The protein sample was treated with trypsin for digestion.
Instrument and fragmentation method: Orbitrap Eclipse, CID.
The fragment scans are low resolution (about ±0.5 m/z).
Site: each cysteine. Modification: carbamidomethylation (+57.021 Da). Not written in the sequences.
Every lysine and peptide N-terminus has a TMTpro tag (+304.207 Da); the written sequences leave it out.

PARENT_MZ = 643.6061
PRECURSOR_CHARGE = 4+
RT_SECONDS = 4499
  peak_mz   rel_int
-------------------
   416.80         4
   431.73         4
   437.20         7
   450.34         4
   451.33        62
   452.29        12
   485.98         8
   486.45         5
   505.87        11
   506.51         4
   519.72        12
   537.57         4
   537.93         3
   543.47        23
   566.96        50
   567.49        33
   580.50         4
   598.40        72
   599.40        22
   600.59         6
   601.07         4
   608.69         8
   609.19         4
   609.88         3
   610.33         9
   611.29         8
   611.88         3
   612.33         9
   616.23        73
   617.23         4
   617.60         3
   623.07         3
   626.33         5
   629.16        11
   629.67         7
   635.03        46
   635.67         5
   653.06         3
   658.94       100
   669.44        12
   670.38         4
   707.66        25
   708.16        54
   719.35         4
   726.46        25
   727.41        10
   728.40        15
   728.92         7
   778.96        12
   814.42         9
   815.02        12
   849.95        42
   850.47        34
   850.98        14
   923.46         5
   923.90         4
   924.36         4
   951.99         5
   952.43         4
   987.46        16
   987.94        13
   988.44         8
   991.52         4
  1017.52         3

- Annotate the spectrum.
  y1 451.33
y2 598.40
y3 669.44
y4 726.46
b4 2+ 505.87
b8 2+ 728.40
b10 2+ 814.42
b11 2+ 849.95
b12 2+ 923.46
b13 2+ 951.99
b14 2+ 987.46
y1 M+1 452.29
y2 M+1 599.40
y3 M+1 670.38
y4 M+1 727.41

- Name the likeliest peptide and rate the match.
  KGTDPNAYGDAFGAFK [0.99]

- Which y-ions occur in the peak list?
  y1, y2, y3 and y4.

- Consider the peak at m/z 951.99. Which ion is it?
  The ion b13 2+ accounts for m/z 951.99: the first 13 residues (KGTDPNAYGDAFG), charge 2+.

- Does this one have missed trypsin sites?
  Number missed: 1, directly after K1.